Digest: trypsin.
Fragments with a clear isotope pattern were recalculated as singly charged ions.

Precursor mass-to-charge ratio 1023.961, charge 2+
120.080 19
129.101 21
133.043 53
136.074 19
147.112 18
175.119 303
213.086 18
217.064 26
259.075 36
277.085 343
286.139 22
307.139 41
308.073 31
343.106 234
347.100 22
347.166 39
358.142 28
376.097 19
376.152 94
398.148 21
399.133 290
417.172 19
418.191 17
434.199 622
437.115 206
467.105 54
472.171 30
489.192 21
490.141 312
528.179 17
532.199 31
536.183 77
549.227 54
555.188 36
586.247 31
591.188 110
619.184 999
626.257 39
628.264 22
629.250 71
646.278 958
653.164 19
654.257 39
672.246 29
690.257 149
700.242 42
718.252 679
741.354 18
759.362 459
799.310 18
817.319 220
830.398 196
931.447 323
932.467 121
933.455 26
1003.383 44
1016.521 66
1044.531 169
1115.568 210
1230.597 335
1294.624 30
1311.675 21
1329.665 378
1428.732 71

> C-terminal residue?
Arginine, symbol R.

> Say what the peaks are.
175.119 (y1), 347.166 (y3), 434.199 (y4), 549.227 (y5), 646.278 (y6), 759.362 (y7), 830.398 (y8), 931.447 (y9), 1044.531 (y10), 1115.568 (y11), 1230.597 (y12), 1329.665 (y13), 1428.732 (y14), 343.106 (b3), 490.141 (b4), 619.184 (b5), 718.252 (b6), 817.319 (b7), 1003.383 (b9), 417.172 (y4-17), 532.199 (y5-17), 628.264 (y6-18), 629.250 (y6-17), 741.354 (y7-18), 555.188 (b5-64), 654.257 (b6-64), 700.242 (b6-18), 799.310 (b7-18), 591.188 (a5), 690.257 (a6), 213.086 (internal PD), 259.075 (internal M(ox)E-18), 277.085 (internal M(ox)E), 286.139 (internal VDA), 308.073 (internal C(cam)M(ox)), 358.142 (internal M(ox)EV-18), 376.152 (internal M(ox)EV), 437.115 (internal C(cam)M(ox)E), 536.183 (internal C(cam)M(ox)EV), 133.043 (C(cam) immonium)

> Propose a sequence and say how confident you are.
(pyro)-QAC(cam)M(ox)EVVDAITALPDSGDR
Posterior probability: 0.99

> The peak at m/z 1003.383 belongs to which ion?
The signal at m/z 1003.383 is annotated b9: the first 9 residues (QACMEVVDA), charge 1+.

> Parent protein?
SFRICE_017331 (SFRICE_017331, A0A2H1VYE5, Spodoptera frugiperda), residues 478 to 496 (other genes whose proteins hold it: 1).